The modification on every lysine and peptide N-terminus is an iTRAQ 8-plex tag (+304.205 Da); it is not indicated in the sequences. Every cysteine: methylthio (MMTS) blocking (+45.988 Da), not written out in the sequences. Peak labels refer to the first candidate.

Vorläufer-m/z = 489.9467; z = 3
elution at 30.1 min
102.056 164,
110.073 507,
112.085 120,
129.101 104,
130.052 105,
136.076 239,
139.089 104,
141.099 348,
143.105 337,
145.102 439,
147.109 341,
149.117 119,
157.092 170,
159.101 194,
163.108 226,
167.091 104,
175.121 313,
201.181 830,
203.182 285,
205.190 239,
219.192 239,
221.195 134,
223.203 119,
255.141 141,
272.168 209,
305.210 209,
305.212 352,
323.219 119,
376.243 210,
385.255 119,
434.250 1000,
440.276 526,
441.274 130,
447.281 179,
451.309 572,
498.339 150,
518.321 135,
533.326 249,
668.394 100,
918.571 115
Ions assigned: y1 175.121; y2 272.168; y3 385.255; y4 498.339; b1 376.243; b2 447.281; b3 518.321; y2-NH3 255.141; immonium E 102.056; immonium H 110.073; immonium R-NH3 112.085; tag ion 305.212
Possible identities:
1) AAAEEGHIIPR, probability 99%
Modified residues: only the fixed ones | Chemical formula: C57[13C]7H106N19[15N]O19 | Monoisotopic mass: 1466.8148 Da | Matched intensity: 25% | Taxon: Homo sapiens | Measured neutral mass: 1466.818 Da | Order taken from the database: E4-H7

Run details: This one is from Homo sapiens. Recorded for this sample: strain: Calu-3; material: cells. The enzyme used for digestion was trypsin. MS used: TripleTOF 5600.